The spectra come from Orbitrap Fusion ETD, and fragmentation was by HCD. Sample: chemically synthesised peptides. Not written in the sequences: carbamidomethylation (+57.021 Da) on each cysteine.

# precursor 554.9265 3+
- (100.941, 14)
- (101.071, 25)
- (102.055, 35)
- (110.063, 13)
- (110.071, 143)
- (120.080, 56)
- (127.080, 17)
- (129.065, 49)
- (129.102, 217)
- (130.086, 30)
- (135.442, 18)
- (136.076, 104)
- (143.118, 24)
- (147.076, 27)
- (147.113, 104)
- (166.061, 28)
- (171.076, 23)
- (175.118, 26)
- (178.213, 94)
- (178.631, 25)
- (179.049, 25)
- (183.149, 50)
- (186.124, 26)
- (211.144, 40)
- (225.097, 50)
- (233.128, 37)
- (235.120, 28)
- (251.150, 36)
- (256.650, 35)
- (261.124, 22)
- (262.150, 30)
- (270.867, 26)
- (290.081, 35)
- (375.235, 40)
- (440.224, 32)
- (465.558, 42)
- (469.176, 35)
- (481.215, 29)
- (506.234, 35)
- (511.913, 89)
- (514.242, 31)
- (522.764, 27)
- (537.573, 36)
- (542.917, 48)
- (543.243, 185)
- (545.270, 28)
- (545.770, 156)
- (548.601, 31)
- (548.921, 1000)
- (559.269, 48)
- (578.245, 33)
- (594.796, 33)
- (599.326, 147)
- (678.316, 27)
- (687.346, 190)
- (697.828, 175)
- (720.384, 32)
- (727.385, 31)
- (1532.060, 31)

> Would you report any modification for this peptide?
No modifications to list.

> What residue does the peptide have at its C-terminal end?
Arginine, symbol R.

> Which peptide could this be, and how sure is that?
ECGKAFNEQSHLSR
Conf.: near certain
Other contenders: none

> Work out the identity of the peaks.
548.921: precursor-H2O^3
687.346: y12^2
599.326: y5
110.071: H immonium
511.913: y13^3
120.080: F immonium
225.097: int. SH
559.269: y9^2
375.235: y3
251.150: int. HL
102.055: a1
256.650: y4^2
290.081: b2
594.796: y10^2
727.385: y6
262.150: y2
186.124: int. GK
175.118: y1
101.071: Q immonium